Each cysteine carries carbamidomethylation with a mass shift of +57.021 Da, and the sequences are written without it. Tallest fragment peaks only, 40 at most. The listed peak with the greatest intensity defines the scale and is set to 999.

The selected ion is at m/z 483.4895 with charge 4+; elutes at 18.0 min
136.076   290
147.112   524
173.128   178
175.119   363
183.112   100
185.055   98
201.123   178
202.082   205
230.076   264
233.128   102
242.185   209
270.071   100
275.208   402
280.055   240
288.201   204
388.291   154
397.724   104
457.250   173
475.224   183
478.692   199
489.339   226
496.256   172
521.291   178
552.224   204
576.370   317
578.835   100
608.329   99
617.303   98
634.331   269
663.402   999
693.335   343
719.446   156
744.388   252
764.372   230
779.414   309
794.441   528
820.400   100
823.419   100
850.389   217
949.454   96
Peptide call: NDGSAERPYFMSSTLKK
How sure: very high, 99%
Also possible: -
PTMs: none
Molecular formula: C83H131N23O28S
Precursor mass error: +1.8 ppm
Matched intensity: 52%
Protein: Choline transporter-like protein 2 (SLC44A2, Q8IWA5)
Protein positions: 678-694
Taxon: Homo sapiens
Precursor neutral mass: 1929.929 Da
Ions assigned: 147.112 y1; 275.208 y2; 388.291 y3; 489.339 y4; 576.370 y5; 663.402 y6; 794.441 y7; 397.724 y7^2; 496.256 y12^3; 779.414 y13^2; 230.076 b2; 270.071 b3-NH3; 202.082 a2; 242.185 internal LK; 136.076 imm(Y)

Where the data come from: Origin (species): Homo sapiens. Sample conditions: material: extracellular vesicles from monocyte-derived macrophages. The protease used was trypsin. The spectra were recorded with HCD fragmentation.